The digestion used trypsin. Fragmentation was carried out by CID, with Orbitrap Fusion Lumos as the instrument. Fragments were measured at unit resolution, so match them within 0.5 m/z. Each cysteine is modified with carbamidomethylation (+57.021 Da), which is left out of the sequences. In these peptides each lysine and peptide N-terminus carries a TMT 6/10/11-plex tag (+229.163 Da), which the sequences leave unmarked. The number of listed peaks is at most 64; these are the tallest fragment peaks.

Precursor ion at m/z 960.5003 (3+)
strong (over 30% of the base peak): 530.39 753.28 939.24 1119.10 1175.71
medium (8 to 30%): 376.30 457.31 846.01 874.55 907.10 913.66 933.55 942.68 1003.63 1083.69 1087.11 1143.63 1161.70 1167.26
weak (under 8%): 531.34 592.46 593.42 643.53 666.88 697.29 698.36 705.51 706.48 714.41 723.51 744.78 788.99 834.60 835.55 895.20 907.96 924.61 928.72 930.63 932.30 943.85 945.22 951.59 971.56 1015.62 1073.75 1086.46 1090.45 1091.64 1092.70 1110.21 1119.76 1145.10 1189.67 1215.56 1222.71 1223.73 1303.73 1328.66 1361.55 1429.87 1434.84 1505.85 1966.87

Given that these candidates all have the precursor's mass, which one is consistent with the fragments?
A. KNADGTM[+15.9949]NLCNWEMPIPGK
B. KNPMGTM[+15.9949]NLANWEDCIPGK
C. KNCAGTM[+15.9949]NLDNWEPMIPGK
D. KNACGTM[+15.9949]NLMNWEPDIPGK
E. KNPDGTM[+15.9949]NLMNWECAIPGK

Answer: E
Matched b and y fragment ions: 8 for A, 7 for B, 10 for C, 9 for D and 22 for E.

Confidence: high
Explained peaks:
y1: 376.30
y3: 530.39
y4: 643.53
y6: 874.55
y7: 1003.63
y8: 1189.67
y9: 1303.73
y10: 1434.84
y15: 1966.87
b4: 913.66
b4++: 457.31
b8++: 666.88
b9++: 723.51
b10++: 788.99
b11++: 846.01
b12++: 939.24
b14++: 1083.69
b15++: 1119.10
b16++: 1175.71
b15-H2O++: 1110.21
a5: 942.68
y3 M+1: 531.34